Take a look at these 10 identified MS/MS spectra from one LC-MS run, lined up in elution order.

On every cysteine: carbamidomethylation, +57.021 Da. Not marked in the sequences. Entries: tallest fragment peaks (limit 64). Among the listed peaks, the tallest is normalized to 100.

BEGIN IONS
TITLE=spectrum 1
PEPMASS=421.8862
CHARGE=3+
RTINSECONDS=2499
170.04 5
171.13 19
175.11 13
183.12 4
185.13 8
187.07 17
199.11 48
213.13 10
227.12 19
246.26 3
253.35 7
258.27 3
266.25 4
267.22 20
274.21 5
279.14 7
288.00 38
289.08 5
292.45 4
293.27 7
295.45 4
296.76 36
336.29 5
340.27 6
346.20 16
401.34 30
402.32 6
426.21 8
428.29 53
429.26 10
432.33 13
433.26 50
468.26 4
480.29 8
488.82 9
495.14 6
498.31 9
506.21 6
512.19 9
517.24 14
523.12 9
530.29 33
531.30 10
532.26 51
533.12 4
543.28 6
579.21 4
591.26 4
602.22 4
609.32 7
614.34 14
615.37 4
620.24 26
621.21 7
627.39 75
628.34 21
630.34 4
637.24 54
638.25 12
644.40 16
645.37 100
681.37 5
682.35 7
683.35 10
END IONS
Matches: {"SNHSPNPEIIR": 0.99}
Modified residues: none; Formula: C53H86N18O18; Taxon: Bdellovibrio bacteriovorus; Residues whose order the peaks leave open: S1-N2, H3-S4
Fragment annotation: [(175.11, "y1"), (288.00, "y2"), (401.34, "y3"), (530.29, "y4"), (627.39, "y5"), (532.26, "y9²⁺"), (426.21, "b4"), (523.12, "b5"), (637.24, "b6"), (432.33, "b8²⁺"), (488.82, "b9²⁺"), (620.24, "b6-NH3"), (402.32, "y3 13C"), (531.30, "y4 13C"), (621.21, "b6-NH3 13C"), (628.34, "y5 13C"), (638.25, "b6 13C")]

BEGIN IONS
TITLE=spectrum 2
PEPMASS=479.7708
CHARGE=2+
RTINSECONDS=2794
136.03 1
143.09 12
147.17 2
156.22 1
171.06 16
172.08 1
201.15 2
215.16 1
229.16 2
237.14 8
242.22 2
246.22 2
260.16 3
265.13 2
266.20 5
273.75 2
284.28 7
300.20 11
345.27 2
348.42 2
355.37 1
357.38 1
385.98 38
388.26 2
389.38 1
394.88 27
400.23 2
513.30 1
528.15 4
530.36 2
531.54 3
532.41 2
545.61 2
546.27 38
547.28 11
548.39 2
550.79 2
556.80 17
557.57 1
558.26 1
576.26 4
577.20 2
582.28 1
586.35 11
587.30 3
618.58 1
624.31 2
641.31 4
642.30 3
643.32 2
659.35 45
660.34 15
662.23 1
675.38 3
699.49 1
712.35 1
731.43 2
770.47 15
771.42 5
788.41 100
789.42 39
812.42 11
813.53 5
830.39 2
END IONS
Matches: {"AVELYVHK": 0.99}
Modified residues: none; Formula: C45H71N11O12; Taxon: Bdellovibrio bacteriovorus; Residues whose order the peaks leave open: A1-V2
Fragment annotation: [(147.17, "y1"), (284.28, "y2"), (546.27, "y4"), (659.35, "y5"), (788.41, "y6"), (394.88, "y6²⁺"), (171.06, "b2"), (300.20, "b3"), (576.26, "b5"), (675.38, "b6"), (812.42, "b7"), (266.20, "y2-H2O"), (641.31, "y5-H2O"), (770.47, "y6-H2O"), (143.09, "a2"), (547.28, "y4 13C"), (577.20, "b5 13C"), (660.34, "y5 13C"), (789.42, "y6 13C"), (813.53, "b7 13C")]

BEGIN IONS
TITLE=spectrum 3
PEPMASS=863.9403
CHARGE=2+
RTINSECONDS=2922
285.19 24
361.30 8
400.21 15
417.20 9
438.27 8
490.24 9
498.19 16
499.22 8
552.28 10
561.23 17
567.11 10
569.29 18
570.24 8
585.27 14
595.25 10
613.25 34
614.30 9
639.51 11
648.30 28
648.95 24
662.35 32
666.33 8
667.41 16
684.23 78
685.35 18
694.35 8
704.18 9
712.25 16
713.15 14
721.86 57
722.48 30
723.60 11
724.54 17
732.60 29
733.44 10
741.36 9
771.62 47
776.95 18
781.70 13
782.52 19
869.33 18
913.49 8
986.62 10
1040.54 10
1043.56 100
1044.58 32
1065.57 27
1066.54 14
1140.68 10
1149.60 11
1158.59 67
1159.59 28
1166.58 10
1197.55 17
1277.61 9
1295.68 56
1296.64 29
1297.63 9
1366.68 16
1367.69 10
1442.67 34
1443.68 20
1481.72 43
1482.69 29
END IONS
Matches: {"NAVFHDGKPVTAEDVK": 0.99}
Modified residues: none; Formula: C76H119N21O25; Taxon: Bdellovibrio bacteriovorus; Residues whose order the peaks leave open: N1-A2, P9-V10, V15-K16
Fragment annotation: [(361.30, "y3"), (490.24, "y4"), (561.23, "y5"), (662.35, "y6"), (986.62, "y9"), (1043.56, "y10"), (1158.59, "y11"), (1295.68, "y12"), (648.30, "y12²⁺"), (1442.67, "y13"), (721.86, "y13²⁺"), (771.62, "y14²⁺"), (285.19, "b3"), (569.29, "b5"), (684.23, "b6"), (741.36, "b7"), (869.33, "b8"), (1065.57, "b10"), (1166.58, "b11"), (1366.68, "b13"), (1481.72, "b14"), (1277.61, "y12-H2O"), (552.28, "b5-NH3"), (666.33, "b6-H2O"), (667.41, "b6-NH3"), (1149.60, "b11-NH3"), (570.24, "b5 13C"), (685.35, "b6 13C"), (1044.58, "y10 13C"), (1066.54, "b10 13C"), (1159.59, "y11 13C"), (1296.64, "y12 13C"), (1367.69, "b13 13C"), (1443.68, "y13 13C"), (1482.69, "b14 13C")]

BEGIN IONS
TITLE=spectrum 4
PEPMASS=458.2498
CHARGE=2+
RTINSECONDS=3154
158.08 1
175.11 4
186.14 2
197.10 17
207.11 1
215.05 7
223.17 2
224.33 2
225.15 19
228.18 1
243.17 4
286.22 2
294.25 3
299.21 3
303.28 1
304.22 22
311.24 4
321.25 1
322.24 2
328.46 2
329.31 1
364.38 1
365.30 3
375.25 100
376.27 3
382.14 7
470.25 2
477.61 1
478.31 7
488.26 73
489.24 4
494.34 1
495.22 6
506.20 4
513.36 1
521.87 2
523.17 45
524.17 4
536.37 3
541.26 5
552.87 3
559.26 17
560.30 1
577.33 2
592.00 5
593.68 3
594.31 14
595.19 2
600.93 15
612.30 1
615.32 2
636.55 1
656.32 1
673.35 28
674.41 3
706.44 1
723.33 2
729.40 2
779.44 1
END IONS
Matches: {"EINALAER": 0.99}
Modified residues: none; Formula: C38H66N12O14; Taxon: Bdellovibrio bacteriovorus; Residues whose order the peaks leave open: E1-I2
Fragment annotation: [(175.11, "y1"), (304.22, "y2"), (375.25, "y3"), (488.26, "y4"), (559.26, "y5"), (673.35, "y6"), (243.17, "b2"), (470.25, "y4-H2O"), (225.15, "b2-H2O"), (594.31, "b6-H2O"), (215.05, "a2"), (376.27, "y3 13C"), (489.24, "y4 13C"), (560.30, "y5 13C"), (595.19, "b6-H2O 13C"), (674.41, "y6 13C")]

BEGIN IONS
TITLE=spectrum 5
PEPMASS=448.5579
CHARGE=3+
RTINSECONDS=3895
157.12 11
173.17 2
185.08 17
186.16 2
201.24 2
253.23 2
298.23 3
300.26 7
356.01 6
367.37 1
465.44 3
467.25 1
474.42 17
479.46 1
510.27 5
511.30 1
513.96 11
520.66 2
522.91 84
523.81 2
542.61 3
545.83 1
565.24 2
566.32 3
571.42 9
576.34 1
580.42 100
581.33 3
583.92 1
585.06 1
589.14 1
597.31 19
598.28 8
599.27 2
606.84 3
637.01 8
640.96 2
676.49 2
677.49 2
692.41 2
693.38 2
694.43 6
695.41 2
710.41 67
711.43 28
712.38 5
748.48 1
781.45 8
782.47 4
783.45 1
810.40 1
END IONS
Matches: {"ALDPHTELYER": 0.99}
Modified residues: none; Formula: C59H90N16O20; Taxon: Bdellovibrio bacteriovorus; Residues whose order the peaks leave open: H5-E7, L8-R11
Fragment annotation: [(580.42, "y4"), (474.42, "y7²⁺"), (522.91, "y8²⁺"), (637.01, "y10²⁺"), (185.08, "b2"), (300.26, "b3"), (465.44, "y7-H2O²⁺"), (513.96, "y8-H2O²⁺"), (571.42, "y9-H2O²⁺"), (157.12, "a2 or y1-H2O"), (581.33, "y4 13C")]

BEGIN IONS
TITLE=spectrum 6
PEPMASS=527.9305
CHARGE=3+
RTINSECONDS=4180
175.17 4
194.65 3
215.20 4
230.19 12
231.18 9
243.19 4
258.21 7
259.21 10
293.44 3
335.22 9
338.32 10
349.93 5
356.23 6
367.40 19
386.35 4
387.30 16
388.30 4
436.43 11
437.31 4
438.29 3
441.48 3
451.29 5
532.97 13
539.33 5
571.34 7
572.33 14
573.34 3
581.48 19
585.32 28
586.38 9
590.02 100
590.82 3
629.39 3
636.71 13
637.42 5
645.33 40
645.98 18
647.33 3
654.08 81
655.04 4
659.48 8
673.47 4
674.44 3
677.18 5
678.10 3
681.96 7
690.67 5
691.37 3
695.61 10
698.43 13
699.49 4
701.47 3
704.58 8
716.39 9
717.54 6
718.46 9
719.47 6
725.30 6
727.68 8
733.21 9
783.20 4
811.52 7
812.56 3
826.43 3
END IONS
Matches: {"QFQNAFISEEGRR": 0.99}
Modified residues: none; Formula: C68H104N22O22; Taxon: Bdellovibrio bacteriovorus; Residues whose order the peaks leave open: Q1-F2, A5-I7, S8-R12
Fragment annotation: [(175.17, "y1"), (733.21, "y6"), (367.40, "y6²⁺"), (532.97, "y9²⁺"), (590.02, "y10²⁺"), (654.08, "y11²⁺"), (436.43, "y11³⁺"), (704.58, "b12²⁺"), (572.33, "b5-NH3"), (695.61, "b12-H2O²⁺"), (259.21, "b2-NH3 or y4²⁺"), (718.46, "y12-H2O²⁺ or b6-H2O"), (573.34, "b5-NH3 13C")]

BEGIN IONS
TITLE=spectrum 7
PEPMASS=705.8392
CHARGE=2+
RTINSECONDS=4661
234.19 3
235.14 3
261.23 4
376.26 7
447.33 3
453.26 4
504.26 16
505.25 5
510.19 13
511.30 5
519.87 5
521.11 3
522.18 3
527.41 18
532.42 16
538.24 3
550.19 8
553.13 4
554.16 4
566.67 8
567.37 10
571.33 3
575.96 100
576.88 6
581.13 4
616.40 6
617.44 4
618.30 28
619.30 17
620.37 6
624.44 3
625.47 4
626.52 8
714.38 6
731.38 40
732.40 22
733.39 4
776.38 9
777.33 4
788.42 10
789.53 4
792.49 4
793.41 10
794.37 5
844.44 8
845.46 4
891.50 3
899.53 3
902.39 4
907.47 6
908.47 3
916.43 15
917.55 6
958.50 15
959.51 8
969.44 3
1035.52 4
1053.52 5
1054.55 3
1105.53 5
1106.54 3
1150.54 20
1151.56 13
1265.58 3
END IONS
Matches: {"AAYM(ox)NILNGADNK": 0.99}
Modified residues: oxidation on M4; Formula: C59H95N17O21S; Taxon: Bdellovibrio bacteriovorus; Residues whose order the peaks leave open: A1-Y3, N12-K13
Fragment annotation: [(261.23, "y2"), (376.26, "y3"), (447.33, "y4"), (504.26, "y5"), (618.30, "y6"), (731.38, "y7"), (844.44, "y8"), (958.50, "y9"), (1105.53, "y10"), (453.26, "b4"), (567.37, "b5"), (793.41, "b7"), (907.47, "b8"), (1035.52, "b10"), (1150.54, "b11"), (714.38, "y7-NH3"), (550.19, "b5-NH3"), (776.38, "b7-NH3"), (505.25, "y5 13C"), (732.40, "y7 13C"), (777.33, "b7-NH3 13C"), (794.37, "b7 13C"), (845.46, "y8 13C"), (908.47, "b8 13C"), (959.51, "y9 13C"), (1106.54, "y10 13C"), (1151.56, "b11 13C")]

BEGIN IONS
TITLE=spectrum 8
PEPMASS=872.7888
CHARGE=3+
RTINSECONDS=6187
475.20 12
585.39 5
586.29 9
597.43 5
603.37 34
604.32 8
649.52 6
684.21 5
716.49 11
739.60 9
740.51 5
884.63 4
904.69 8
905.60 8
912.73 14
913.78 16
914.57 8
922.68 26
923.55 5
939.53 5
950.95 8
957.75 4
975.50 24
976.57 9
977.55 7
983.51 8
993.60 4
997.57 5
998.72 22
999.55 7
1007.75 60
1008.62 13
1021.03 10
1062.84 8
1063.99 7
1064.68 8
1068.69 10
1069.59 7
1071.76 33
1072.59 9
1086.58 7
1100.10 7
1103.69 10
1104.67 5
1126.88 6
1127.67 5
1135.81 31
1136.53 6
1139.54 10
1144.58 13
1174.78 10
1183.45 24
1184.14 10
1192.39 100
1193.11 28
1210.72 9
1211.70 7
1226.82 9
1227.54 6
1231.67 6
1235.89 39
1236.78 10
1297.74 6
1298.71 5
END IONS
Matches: {"KVADLNNEIAAASSEQTTGIQQISK": 0.99}
Modified residues: none; Formula: C109H186N32O42; Taxon: Bdellovibrio bacteriovorus; Residues whose order the peaks leave open: K1-E8, S14-E15, T17-G19
Fragment annotation: [(475.20, "y4"), (603.37, "y5"), (716.49, "y6"), (975.50, "y9"), (1103.69, "y10"), (739.60, "y14²⁺"), (884.63, "b8"), (997.57, "b9"), (1068.69, "b10"), (1139.54, "b11"), (1210.72, "b12"), (1297.74, "b13"), (649.52, "b13²⁺"), (950.95, "b19²⁺"), (1007.75, "b20²⁺"), (1071.76, "b21²⁺"), (1135.81, "b22²⁺"), (1192.39, "b23²⁺"), (1235.89, "b24²⁺"), (585.39, "y5-H2O"), (586.29, "y5-NH3"), (1086.58, "y10-NH3"), (998.72, "b20-H2O²⁺"), (1062.84, "b21-H2O²⁺"), (1226.82, "b24-H2O²⁺"), (922.68, "b18²⁺ or y18-H2O²⁺"), (604.32, "y5 13C"), (976.57, "y9 13C"), (1069.59, "b10 13C"), (1104.67, "y10 13C"), (1211.70, "b12 13C"), (1298.71, "b13 13C")]

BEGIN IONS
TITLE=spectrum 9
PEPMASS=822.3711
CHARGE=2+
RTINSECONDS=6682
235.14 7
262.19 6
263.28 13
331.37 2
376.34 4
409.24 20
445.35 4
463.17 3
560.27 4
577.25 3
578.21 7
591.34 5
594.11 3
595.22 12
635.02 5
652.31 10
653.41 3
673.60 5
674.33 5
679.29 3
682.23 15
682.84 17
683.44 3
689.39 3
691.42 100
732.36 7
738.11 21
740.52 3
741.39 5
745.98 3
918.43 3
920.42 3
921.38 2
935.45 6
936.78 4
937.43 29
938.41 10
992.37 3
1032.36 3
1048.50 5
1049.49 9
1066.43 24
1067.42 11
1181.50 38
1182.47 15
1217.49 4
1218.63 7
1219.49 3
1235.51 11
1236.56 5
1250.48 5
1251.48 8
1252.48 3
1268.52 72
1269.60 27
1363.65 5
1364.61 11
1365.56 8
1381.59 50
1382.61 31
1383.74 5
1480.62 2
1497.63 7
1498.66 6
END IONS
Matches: {"YVLSDENNGGWFDK": 0.99}
Modified residues: none; Formula: C74H102N18O25; Taxon: Bdellovibrio bacteriovorus; Residues whose order the peaks leave open: Y1-V2
Fragment annotation: [(262.19, "y2"), (409.24, "y3"), (595.22, "y4"), (652.31, "y5"), (937.43, "y8"), (1066.43, "y9"), (1181.50, "y10"), (591.34, "y10²⁺"), (1268.52, "y11"), (1381.59, "y12"), (691.42, "y12²⁺"), (263.28, "b2"), (376.34, "b3"), (463.17, "b4"), (935.45, "b8"), (992.37, "b9"), (1049.49, "b10"), (1235.51, "b11"), (1497.63, "b13"), (577.25, "y4-H2O"), (920.42, "y8-NH3"), (1048.50, "y9-H2O"), (1250.48, "y11-H2O"), (1251.48, "y11-NH3"), (1363.65, "y12-H2O"), (682.23, "y12-H2O²⁺"), (445.35, "b4-H2O"), (560.27, "b5-H2O"), (689.39, "b6-H2O"), (918.43, "b8-NH3"), (1032.36, "b10-NH3"), (1217.49, "b11-H2O"), (1218.63, "b11-NH3"), (235.14, "a2"), (679.29, "a6"), (1364.61, "b12-H2O or y12-NH3"), (653.41, "y5 13C"), (921.38, "y8-NH3 13C"), (938.41, "y8 13C"), (1067.42, "y9 13C"), (1182.47, "y10 13C"), (1219.49, "b11-NH3 13C"), (1236.56, "b11 13C"), (1252.48, "y11-NH3 13C"), (1269.60, "y11 13C"), (1498.66, "b13 13C")]

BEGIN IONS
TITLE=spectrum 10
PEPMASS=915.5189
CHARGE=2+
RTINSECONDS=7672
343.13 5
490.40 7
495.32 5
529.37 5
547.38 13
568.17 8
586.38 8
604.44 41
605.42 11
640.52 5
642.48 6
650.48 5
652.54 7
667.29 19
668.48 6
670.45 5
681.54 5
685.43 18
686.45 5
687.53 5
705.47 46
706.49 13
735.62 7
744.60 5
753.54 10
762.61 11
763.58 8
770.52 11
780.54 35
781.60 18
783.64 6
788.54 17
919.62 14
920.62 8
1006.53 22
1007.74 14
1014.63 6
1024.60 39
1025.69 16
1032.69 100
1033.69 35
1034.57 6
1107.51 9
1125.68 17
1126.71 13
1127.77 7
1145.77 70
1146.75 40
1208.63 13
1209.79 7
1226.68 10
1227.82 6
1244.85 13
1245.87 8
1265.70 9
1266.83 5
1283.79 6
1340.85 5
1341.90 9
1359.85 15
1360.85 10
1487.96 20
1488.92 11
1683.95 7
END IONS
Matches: {"GTAIQDVIIITTGGTIEK": 0.99}
Modified residues: none; Formula: C80H140N20O28; Taxon: Bdellovibrio bacteriovorus; Residues whose order the peaks leave open: G1-I4, T15-E17
Fragment annotation: [(490.40, "y4"), (547.38, "y5"), (604.44, "y6"), (705.47, "y7"), (919.62, "y9"), (1032.69, "y10"), (1145.77, "y11"), (1244.85, "y12"), (1359.85, "y13"), (1487.96, "y14"), (744.60, "y14²⁺"), (586.38, "b6"), (685.43, "b7"), (1024.60, "b10"), (1125.68, "b11"), (1226.68, "b12"), (1283.79, "b13"), (1340.85, "b14"), (1683.95, "b17"), (529.37, "y5-H2O"), (788.54, "y8-H2O"), (1014.63, "y10-H2O"), (1341.90, "y13-H2O"), (735.62, "y14-H2O²⁺"), (667.29, "b7-H2O"), (780.54, "b8-H2O"), (1265.70, "b13-H2O"), (770.52, "a8"), (605.42, "y6 13C"), (686.45, "b7 13C"), (706.49, "y7 13C"), (781.60, "b8-H2O 13C"), (920.62, "y9 13C"), (1025.69, "b10 13C"), (1033.69, "y10 13C"), (1126.71, "b11 13C"), (1146.75, "y11 13C"), (1245.87, "y12 13C"), (1360.85, "y13 13C"), (1488.92, "y14 13C")]

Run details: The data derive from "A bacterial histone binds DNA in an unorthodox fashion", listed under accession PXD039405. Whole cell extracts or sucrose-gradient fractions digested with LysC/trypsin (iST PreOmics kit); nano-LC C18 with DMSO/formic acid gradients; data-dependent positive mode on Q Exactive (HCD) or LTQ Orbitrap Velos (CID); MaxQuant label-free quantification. Sample conditions: organism: Bdellovibrio bacteriovorus; material: cells; extract: sucrose gradient top fraction (soluble cytosolic proteins); method: LTQ Orbitrap Velos, CID, 120 min stepped gradient. Protease for the digest: trypsin. Spectra were acquired by CID fragmentation. Fragments were measured at unit resolution, so match them within 0.5 m/z.